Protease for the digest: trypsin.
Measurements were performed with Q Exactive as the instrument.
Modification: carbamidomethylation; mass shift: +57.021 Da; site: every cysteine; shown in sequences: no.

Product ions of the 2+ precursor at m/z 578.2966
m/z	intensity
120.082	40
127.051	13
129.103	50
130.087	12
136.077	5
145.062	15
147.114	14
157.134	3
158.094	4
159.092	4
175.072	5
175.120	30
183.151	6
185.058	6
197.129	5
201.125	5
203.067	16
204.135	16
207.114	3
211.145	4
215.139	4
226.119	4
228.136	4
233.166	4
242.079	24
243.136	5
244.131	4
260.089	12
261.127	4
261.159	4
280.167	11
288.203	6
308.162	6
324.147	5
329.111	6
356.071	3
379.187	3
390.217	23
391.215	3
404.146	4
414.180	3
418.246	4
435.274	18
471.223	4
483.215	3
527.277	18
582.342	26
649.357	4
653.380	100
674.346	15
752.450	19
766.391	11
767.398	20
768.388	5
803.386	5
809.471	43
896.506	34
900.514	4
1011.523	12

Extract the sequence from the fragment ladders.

Precursor: m/z 578.2966; charge: 2+; neutral mass: 1154.579 Da.

y ladder as read from the C-terminus, with water plus a proton (19.018) as the base:
y1 175.120: +156.102 = R
y2 288.203: +113.083 = L/I
y3 435.274: +147.071 = F
y4 582.342: +147.068 = F
y5 653.380: +71.038 = A
y6 752.450: +99.070 = V
y7 809.471: +57.021 = G
y8 896.506: +87.035 = S
y9 1011.523: +115.017 = D
Gap from the last y ion to MH+: 144.06 = a gap that could be G + S

b series, read from the N-terminus, starting from a proton (1.007):
b2 145.062: +144.055 = a gap that could be G + S
b3 260.089: +115.027 = D
b5 404.146: +144.057 = a gap that could be G + S

So far the sequence reads [144.055]DSGVAFFLR, with masses in place of the unread parts. L is written for L/I.

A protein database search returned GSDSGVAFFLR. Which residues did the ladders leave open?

144.055 Da is GS, whose residues add up to 144.053.
Whole peptide: calculated 1154.572 Da, measured 1154.579.

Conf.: confident
What each peak is:
immonium F: 120.08
b(2)-18: 127.05
b(2): 145.06
y(1)-17: 158.09
int(SD-28): 175.07
y(1): 175.12
int(SD-18): 185.06
int(SD): 203.07
int(SGV-18): 226.12
int(GVA): 228.14
int(FL-28): 233.17
b(3)-18: 242.08
int(SGV): 244.13
b(3): 260.09
int(FL): 261.16
y(2): 288.20
b(4)-18: 329.11
b(5): 404.15
y(3)-17: 418.25
y(3): 435.27
y(4): 582.34
y(5): 653.38
y(6): 752.45
y(7): 809.47
y(8): 896.51
y(9): 1011.52